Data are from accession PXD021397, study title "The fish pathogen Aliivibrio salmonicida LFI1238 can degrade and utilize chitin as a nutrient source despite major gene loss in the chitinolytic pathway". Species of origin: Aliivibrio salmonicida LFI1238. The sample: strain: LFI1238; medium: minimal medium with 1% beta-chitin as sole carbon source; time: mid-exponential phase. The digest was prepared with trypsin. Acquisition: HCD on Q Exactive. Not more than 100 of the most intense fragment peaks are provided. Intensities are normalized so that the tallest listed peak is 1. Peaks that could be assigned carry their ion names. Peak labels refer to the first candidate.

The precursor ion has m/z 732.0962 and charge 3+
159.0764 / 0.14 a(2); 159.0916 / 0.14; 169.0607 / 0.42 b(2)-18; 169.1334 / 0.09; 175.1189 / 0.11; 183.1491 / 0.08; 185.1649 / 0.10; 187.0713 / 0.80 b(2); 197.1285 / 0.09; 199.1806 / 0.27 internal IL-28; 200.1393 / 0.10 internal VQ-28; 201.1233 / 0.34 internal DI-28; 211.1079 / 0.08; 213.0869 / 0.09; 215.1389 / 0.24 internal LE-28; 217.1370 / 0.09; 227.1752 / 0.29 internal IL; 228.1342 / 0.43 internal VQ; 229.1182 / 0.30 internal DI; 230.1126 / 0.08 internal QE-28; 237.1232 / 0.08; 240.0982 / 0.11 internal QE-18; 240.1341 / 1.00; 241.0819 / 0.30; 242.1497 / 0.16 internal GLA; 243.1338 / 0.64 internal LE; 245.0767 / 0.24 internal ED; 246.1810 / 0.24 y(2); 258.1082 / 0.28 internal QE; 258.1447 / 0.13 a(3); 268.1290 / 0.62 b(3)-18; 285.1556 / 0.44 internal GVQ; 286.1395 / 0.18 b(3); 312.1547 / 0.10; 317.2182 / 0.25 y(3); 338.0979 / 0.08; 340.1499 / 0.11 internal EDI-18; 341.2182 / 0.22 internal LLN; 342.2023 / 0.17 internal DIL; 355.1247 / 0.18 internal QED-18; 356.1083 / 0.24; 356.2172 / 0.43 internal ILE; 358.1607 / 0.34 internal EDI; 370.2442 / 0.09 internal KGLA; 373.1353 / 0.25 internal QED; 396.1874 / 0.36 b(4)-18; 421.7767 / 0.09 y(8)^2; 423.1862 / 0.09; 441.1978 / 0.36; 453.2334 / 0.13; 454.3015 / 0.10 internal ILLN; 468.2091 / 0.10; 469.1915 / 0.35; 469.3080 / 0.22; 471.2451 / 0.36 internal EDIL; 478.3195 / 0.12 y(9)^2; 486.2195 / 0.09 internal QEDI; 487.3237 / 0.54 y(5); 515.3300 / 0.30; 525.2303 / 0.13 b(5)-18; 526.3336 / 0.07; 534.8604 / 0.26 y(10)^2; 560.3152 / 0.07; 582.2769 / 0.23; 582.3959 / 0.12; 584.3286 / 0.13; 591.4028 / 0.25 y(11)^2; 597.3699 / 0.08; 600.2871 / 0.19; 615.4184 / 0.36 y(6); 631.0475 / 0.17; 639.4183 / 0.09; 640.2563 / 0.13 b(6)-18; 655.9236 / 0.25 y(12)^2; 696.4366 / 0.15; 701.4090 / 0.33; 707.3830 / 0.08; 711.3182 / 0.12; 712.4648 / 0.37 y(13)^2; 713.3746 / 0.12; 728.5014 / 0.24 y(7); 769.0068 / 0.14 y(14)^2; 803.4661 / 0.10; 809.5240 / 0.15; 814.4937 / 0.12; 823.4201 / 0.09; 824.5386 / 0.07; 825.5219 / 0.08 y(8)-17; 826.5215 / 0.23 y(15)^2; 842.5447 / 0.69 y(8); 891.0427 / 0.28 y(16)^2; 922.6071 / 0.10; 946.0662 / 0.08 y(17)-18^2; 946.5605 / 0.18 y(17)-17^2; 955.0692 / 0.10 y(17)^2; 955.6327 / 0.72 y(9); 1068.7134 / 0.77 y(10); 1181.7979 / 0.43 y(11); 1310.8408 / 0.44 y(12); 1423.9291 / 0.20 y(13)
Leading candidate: EGVQEDILEILLNLKGLAVK
Confidence: almost certain
Formula: C99H172N24O31
Calculated monoisotopic mass: 2193.2620 Da
Explained intensity: 71%
Bonds covered: 16 of 19
Source protein: DNA-directed RNA polymerase subunit alpha (rpoA, B6EPU9)
Position in protein: 72-91
Species: Aliivibrio salmonicida
Stretches of unproven order: E1-G2, G16-L17, V19-K20